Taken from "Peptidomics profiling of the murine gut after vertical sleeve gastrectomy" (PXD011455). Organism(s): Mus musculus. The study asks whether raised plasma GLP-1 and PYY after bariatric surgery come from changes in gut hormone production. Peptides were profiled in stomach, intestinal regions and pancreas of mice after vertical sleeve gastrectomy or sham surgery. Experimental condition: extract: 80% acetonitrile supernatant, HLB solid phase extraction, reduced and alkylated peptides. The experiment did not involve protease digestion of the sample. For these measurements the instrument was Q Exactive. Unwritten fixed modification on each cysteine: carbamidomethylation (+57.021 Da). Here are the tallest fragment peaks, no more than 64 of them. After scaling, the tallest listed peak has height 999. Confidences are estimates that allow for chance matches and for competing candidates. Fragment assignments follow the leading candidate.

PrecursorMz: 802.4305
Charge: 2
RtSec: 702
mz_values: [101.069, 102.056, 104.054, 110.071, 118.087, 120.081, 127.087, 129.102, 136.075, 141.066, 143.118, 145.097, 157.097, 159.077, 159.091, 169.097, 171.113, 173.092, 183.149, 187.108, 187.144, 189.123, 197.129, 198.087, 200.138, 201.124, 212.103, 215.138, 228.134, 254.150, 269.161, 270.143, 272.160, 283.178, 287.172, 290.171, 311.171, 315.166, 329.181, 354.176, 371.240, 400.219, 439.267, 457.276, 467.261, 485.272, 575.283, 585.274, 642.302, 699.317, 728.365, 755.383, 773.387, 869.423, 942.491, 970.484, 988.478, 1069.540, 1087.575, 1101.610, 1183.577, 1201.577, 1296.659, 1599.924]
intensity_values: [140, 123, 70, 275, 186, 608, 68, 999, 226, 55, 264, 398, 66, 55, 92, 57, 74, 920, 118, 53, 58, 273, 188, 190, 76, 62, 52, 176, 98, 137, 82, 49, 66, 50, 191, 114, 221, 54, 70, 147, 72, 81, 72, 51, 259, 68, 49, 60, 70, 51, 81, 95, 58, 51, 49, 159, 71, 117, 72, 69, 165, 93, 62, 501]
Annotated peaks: 118.09 -> y1+; 120.08 -> immonium F; 141.07 -> b2-H2O+; 159.08 -> b2+; 171.11 -> y2-H2O+; 189.12 -> y2+; 198.09 -> b3-H2O+; 228.13 -> GLG internal; 272.16 -> y3-H2O+; 287.17 -> a4+; 290.17 -> y3+; 315.17 -> b4+; 329.18 -> GGIT internal; 354.18 -> b5-H2O+; 457.28 -> a6+; 467.26 -> b6-H2O+; 485.27 -> b6+; 728.37 -> b9-H2O+; 970.48 -> b13-H2O+; 988.48 -> b13+; 1069.54 -> b14-H2O+; 1183.58 -> b16-H2O+; 1201.58 -> b16+; 1296.66 -> b17-H2O+
Possible identities:
1. GTGVGLGGFGGAGVGGITAV (very likely, 90%)
PTMs: none | Chemical formula: C70H114N20O23 | Calculated mass: 1602.8366 Da | Species: Mus musculus